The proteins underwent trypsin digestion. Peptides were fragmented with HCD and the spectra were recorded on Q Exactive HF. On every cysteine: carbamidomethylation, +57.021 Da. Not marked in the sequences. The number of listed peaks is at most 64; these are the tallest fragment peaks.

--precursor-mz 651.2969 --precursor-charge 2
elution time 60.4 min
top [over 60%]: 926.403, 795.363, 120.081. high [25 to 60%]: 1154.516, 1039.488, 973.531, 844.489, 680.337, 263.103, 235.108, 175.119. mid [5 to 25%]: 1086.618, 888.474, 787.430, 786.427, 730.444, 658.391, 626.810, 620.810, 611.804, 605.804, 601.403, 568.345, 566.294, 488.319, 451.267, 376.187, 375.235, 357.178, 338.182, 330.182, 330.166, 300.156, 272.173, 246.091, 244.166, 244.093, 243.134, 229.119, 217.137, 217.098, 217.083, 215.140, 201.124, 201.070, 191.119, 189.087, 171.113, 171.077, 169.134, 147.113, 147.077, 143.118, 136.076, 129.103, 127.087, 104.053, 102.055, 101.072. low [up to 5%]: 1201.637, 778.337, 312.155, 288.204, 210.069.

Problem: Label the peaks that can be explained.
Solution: 175.119 y1 +R; 338.182 y2 +Y; 451.267 y3 +L; 566.294 y4 +D; 680.337 y5 +N; 795.363 y6 +D; 926.403 y7 +M; 1039.488 y8 +L; 1154.516 y9 +D; 263.103 b2 +FD; 376.187 b3 +L; 778.337 y6-NH3; 235.108 a2; 201.124 internal DL-CO; 229.119 internal DL; 104.053 imm M; 120.081 imm F; 136.076 imm Y

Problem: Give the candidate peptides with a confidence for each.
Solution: FDLMDNDLYR (very strong, 99%)